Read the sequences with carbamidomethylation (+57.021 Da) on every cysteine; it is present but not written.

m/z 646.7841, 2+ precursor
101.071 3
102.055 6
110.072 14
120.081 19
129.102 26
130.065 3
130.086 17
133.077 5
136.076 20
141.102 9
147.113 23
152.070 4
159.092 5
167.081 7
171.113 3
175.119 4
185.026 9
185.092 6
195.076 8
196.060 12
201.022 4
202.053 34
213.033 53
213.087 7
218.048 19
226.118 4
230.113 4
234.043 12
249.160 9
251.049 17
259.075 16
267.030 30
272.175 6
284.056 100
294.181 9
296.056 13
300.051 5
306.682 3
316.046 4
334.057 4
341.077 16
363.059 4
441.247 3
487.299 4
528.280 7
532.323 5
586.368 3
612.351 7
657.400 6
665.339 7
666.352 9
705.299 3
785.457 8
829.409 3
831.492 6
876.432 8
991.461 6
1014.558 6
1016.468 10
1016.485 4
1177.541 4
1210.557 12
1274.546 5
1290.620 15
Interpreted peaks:
147.113	y(1)
294.181	y(2)
441.247	y(3)
528.280	y(4)
665.339	y(5)
1016.485	y(8)
129.102	y(1)-H2O
130.086	y(1)-NH3
213.087	b(2)-CH4SO
259.075	b(2)-H2O
102.055	a(1)
110.072	imm. H
120.081	imm. F
136.076	imm. Y
First choice: EM[Oxidation]STYHSFFK [99%]
Modified residues: oxidation on M2
Theoretical neutral mass: 1291.5543 Da
Precursor error: -0.5 ppm
Share of listed intensity explained: 25%
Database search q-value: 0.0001
Protein match: Solute carrier family 3 member 2b isoform X1 (slc3a2b, A0ACD6B586)
Location: 394-403
Residues whose order the peaks leave open: E1-M2, S3-Y5

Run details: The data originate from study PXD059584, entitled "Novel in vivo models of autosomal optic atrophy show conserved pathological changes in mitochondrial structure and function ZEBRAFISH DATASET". Species: Danio rerio. The sample: material: larval heads. The protease used was trypsin. Instrument for these spectra: Q Exactive. These are deconvoluted peaks, so an ion of higher charge, the precursor included, can appear at its 1+ m/z.